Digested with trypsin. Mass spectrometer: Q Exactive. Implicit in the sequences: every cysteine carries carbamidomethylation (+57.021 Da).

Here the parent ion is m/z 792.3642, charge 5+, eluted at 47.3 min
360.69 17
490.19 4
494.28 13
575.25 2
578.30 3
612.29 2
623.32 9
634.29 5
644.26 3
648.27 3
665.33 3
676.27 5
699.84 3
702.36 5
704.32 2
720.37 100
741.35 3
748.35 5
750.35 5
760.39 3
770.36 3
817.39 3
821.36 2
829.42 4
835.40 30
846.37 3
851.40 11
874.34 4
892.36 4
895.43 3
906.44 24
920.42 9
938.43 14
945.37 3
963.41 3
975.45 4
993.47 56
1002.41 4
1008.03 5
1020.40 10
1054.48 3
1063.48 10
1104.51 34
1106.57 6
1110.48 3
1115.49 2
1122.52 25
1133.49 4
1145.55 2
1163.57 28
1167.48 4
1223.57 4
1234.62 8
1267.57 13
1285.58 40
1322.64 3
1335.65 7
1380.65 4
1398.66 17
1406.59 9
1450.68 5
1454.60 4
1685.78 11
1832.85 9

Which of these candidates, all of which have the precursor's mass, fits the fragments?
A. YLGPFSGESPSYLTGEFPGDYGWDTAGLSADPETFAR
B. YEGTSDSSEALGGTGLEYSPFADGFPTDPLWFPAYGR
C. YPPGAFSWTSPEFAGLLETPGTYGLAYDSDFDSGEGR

Selected: A, YLGPFSGESPSYLTGEFPGDYGWDTAGLSADPETFAR. Count of matched b and y ions: 22 for A, 2 for B and 0 for C.

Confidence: 0.99
Explained peaks: 494.28 -> y4; 623.32 -> y5; 720.37 -> y6; 360.69 -> y6^2+; 835.40 -> y7; 906.44 -> y8; 993.47 -> y9; 1106.57 -> y10; 1163.57 -> y11; 1234.62 -> y12; 1335.65 -> y13; 1450.68 -> y14; 1063.48 -> y20^2+; 578.30 -> b5; 665.33 -> b6; 851.40 -> b8; 938.43 -> b9; 1122.52 -> b11; 1285.58 -> b12; 1398.66 -> b13; 1685.78 -> b16; 1832.85 -> b17; 702.36 -> y6-18; 817.39 -> y7-18; 975.45 -> y9-18; 1054.48 -> y20-18^2+; 920.42 -> b9-18; 1104.51 -> b11-18; 1267.57 -> b12-18; 1380.65 -> b13-18